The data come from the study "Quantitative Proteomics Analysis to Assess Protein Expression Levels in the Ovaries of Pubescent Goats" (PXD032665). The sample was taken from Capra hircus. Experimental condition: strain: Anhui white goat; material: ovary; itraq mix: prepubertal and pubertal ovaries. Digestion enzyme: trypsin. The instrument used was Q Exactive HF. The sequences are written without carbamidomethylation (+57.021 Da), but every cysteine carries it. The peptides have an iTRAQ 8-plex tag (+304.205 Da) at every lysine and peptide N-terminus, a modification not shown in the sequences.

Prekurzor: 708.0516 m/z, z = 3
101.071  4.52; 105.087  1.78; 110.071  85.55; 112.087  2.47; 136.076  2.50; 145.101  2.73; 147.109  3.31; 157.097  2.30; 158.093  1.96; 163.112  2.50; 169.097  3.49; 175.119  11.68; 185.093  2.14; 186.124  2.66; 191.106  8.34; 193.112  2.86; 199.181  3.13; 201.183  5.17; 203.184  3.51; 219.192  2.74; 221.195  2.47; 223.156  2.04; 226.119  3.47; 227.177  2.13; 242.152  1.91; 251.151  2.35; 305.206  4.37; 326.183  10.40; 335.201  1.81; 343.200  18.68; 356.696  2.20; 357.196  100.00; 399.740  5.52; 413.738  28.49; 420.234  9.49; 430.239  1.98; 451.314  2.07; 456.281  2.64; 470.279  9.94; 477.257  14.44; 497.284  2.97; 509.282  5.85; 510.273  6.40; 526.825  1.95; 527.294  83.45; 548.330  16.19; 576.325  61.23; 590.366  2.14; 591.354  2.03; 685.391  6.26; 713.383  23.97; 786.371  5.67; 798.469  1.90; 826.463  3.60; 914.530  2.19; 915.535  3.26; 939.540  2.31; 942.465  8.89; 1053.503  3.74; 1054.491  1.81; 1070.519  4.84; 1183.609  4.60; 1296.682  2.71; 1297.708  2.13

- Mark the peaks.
  175.119 (y1), 430.239 (y4), 527.294 (y5), 786.371 (y8), 942.465 (y10), 1070.519 (y11), 1183.609 (y12), 1296.682 (y13), 420.234 (b1), 477.257 (b2), 576.325 (b3), 713.383 (b4), 357.196 (b4++), 826.463 (b5), 413.738 (b5++), 939.540 (b6), 470.279 (b6++), 526.825 (b7++), 158.093 (y1-NH3), 326.183 (y3-NH3), 509.282 (y5-H2O), 510.273 (y5-NH3), 1053.503 (y11-NH3), 548.330 (a3), 685.391 (a4), 798.469 (a5), 157.097 (int GV), 169.097 (int PA), 185.093 (int PS), 199.181 (int IL-CO), 223.156 (int HI-CO), 227.177 (int IL), 251.151 (int HI), 101.071 (Q immonium), 110.071 (H immonium), 112.087 (R-NH3 immonium)

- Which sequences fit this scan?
  #1 DGVHILLQGVSGDPSPAR, 0.99